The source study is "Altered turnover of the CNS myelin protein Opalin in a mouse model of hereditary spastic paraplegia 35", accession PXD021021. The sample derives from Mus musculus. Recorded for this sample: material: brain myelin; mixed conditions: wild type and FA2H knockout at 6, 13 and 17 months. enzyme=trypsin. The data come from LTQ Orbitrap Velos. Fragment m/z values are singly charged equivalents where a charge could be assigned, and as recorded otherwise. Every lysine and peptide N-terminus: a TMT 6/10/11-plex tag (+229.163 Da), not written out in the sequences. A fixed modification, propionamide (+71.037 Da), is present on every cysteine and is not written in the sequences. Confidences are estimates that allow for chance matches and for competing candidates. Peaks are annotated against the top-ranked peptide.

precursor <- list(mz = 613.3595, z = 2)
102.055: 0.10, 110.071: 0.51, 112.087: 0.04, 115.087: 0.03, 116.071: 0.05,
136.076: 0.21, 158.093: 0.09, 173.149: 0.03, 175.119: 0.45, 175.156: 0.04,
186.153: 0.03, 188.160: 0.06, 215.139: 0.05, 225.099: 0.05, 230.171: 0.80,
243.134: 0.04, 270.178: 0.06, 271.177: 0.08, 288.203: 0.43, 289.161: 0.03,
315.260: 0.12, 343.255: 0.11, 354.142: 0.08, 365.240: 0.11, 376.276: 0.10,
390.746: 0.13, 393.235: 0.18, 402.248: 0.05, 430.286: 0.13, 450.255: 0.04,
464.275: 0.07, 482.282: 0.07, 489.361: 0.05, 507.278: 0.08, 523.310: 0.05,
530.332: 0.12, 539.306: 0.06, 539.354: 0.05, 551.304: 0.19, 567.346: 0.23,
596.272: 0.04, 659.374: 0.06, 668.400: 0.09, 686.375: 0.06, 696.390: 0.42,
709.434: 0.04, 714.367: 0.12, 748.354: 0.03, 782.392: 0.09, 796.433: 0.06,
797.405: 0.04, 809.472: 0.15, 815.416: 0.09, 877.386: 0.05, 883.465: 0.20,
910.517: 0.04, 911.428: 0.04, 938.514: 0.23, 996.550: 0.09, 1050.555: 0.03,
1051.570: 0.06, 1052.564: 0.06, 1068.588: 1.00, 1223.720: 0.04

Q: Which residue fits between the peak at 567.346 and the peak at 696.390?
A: The two peaks differ by 129.044; this matches glutamate (E), residue mass 129.043.

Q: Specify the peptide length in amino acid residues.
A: 8 residues long.

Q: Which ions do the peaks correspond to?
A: {"y1+": 175.12, "y2+": 288.20, "y4+": 530.33, "y5+": 659.37, "y6+": 796.43, "y7+": 883.47, "b1+": 343.26, "b2+": 430.29, "b3+": 567.35, "b4+": 696.39, "b5+": 809.47, "b6+": 938.51, "y1-NH3+": 158.09, "y2-NH3+": 271.18, "a1+": 315.26, "a3+": 539.35, "a6+": 910.52, "internal EL-CO": 215.14, "internal SH": 225.10, "internal EL": 243.13, "internal SHE": 354.14, "E immonium": 102.06, "H immonium": 110.07, "R-NH3 immonium": 112.09, "intact tag": 230.17}

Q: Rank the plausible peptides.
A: LSHELELR
Match confidence: 99%
Competing matches: none